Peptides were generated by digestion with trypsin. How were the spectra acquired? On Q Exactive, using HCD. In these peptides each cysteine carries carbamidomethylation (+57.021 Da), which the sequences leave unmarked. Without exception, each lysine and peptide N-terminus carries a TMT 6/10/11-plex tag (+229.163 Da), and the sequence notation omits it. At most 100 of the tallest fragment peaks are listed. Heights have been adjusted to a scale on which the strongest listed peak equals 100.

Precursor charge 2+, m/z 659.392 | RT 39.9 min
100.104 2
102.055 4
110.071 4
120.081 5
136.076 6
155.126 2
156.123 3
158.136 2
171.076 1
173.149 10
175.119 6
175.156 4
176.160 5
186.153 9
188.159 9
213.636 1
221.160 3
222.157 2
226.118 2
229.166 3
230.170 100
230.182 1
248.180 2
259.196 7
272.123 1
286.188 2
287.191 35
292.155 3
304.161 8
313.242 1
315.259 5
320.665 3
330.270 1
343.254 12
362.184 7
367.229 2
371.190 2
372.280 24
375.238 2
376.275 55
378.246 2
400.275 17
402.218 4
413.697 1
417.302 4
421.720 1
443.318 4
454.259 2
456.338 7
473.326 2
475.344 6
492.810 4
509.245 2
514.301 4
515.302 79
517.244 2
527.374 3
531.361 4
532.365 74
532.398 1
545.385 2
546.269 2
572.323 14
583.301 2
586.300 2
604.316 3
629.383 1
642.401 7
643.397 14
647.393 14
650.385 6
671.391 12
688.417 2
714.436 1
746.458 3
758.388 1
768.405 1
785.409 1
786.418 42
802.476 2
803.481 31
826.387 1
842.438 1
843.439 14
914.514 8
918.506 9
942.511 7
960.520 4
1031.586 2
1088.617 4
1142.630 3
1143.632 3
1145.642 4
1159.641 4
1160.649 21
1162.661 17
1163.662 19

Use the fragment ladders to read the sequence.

In neutral form, the 2+ precursor at m/z 659.392 has a mass of 1316.769 Da.

Series: y; read from: C-terminus; start: water plus a proton (19.018):
y1 376.275: +357.257 = K(+229.16)
y2 475.344: +99.069 = V
y3 532.365: +57.021 = G
y4 647.393: +115.028 = D
y5 746.458: +99.065 = V
y6 803.481: +57.023 = G
y7 918.506: +115.025 = D
y8 1031.586: +113.080 = L/I
MH+ exceeds the last y ion by 286.19, corresponding to G with the terminal +229.16

The b ions, taken from the N-terminus, build up from a proton (1.007):
b1 287.191: +286.184 = G with the terminal +229.16
b2 400.275: +113.084 = L/I
b3 515.302: +115.027 = D
b4 572.323: +57.021 = G
b5 671.391: +99.068 = V
b6 786.418: +115.027 = D
b7 843.439: +57.021 = G
b8 942.511: +99.072 = V
Subtract the last b ion from the whole peptide (MH+, less water): 357.26 = K(+229.16)

The peptide that matches is GIDGVDGVK, with a calculated mass of 1316.771 Da. Note that the steps do not separate L from I.

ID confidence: 99%
Ion assignments:
376.275 → y1
475.344 → y2
532.365 → y3
647.393 → y4
746.458 → y5
803.481 → y6
918.506 → y7
1031.586 → y8
287.191 → b1
400.275 → b2
515.302 → b3
572.323 → b4
671.391 → b5
786.418 → b6
843.439 → b7
942.511 → b8
629.383 → y4-H2O
768.405 → b6-H2O
259.196 → a1
372.280 → a2
643.397 → a5
914.514 → a8
650.385 → parent-H2O++
272.123 → internal-DGV
371.190 → internal-VDGV
230.170 → intact tag